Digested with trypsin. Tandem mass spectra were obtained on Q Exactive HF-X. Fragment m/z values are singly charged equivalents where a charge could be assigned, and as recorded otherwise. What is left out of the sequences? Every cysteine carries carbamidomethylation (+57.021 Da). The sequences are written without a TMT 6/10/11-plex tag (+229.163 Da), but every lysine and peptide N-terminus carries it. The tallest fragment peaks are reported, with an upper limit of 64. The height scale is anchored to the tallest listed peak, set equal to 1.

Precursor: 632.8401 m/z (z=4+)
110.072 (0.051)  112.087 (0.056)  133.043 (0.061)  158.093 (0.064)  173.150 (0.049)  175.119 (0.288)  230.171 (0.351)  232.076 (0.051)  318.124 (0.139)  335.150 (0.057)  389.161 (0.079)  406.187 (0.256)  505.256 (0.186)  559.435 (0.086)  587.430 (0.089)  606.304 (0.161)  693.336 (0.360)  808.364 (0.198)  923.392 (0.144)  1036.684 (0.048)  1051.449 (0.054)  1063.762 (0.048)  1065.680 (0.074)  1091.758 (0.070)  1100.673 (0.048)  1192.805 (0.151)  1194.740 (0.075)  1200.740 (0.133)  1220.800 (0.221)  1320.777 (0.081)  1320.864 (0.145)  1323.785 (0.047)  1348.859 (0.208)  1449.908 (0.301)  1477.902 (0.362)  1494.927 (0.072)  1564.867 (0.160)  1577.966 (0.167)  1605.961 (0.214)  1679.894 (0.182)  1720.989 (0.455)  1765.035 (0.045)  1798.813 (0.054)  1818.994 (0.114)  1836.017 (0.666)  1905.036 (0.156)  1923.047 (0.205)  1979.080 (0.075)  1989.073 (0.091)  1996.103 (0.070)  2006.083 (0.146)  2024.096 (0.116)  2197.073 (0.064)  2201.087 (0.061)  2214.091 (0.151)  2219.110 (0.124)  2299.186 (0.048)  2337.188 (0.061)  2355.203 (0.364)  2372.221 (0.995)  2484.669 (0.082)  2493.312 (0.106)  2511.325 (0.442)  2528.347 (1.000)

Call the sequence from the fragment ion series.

The precursor's neutral mass is 2527.331 Da, given m/z 632.8401 and charge 4+.

Starting from water plus a proton (19.018), the y series reads from the C-terminus:
y1 175.119: +156.101 = R
y2 335.150: +160.031 = C(+57.02)
y3 406.187: +71.037 = A
y4 505.256: +99.069 = V
y5 606.304: +101.048 = T
y6 693.336: +87.032 = S
y7 808.364: +115.028 = D
y8 923.392: +115.028 = D
y9 1051.449: +128.057 = Q
Gap between the last y ion and the whole peptide (MH+): 1476.89 = a stretch of undetermined residues

The b-ion series, read from the N-terminus, with a start of 1.007 (one proton):
b1 587.430: +586.423 = K(+229.16) with the terminal +229.16
b3 1091.758: +504.328 = a gap that may be F + K(+229.16) (this step gives no order)
b4 1220.800: +129.042 = E
b5 1348.859: +128.059 = Q
b6 1477.902: +129.043 = E
b7 1605.961: +128.059 = Q
b8 1720.989: +115.028 = D
b9 1836.017: +115.028 = D
b10 1923.047: +87.030 = S
b11 2024.096: +101.049 = T

Sequence with mass gaps: K[504.328]EQEQDDSTVACR.

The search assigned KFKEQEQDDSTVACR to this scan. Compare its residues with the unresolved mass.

504.328 Da is FK(tmt), whose residues add up to 504.326.
The whole peptide comes to 2527.331 Da, against 2527.331 measured.

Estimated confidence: 99%
Assigned peaks: 2528.347 precursor, 1836.017 b9, 1720.989 b8, 1477.902 b6, 693.336 y6, 230.171 intact tag, 1449.908 a6, 175.119 y1, 406.187 y3, 1220.800 b4, 1605.961 b7, 1348.859 b5, 1923.047 b10, 808.364 y7, 505.256 y4, 1577.966 a7, 606.304 y5, 1905.036 b10-H2O, 1192.805 a4, 2006.083 b11-H2O, 1320.864 a5, 923.392 y8, 318.124 y2-NH3, 2024.096 b11, 1818.994 b9-NH3, 587.430 b1, 559.435 a1, 389.161 y3-NH3, 1091.758 b3, 1996.103 a11, 158.093 y1-NH3, 2337.188 b14-NH3, 133.043 imm(C(cam)), 335.150 y2, 112.087 imm(R-NH3), 1051.449 y9, 232.076 int AC, 1063.762 a3